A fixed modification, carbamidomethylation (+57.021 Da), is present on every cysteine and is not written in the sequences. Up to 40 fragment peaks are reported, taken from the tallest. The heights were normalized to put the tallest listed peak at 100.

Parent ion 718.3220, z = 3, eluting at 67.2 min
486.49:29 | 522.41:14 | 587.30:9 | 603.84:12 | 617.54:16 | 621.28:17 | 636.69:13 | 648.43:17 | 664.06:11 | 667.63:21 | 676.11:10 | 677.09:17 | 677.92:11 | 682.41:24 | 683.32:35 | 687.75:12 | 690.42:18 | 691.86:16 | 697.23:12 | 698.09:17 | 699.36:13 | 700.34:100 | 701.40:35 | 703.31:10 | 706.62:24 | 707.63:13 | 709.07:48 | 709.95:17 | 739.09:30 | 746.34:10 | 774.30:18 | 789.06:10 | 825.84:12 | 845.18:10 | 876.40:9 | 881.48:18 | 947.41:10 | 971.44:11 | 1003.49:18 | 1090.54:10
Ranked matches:
#1 ESTQCAPN[Deamidated]GYYFIPVYDK | tentative
Matched peaks:
621.28	y5
636.69	b11++
677.09	b6
690.42	y11++
739.09	y12++
774.30	b7 or y13++
881.48	y7

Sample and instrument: Digestion enzyme: trypsin. Method used for fragmentation: CID. Fragment masses are of low resolution, good to about 0.5 m/z.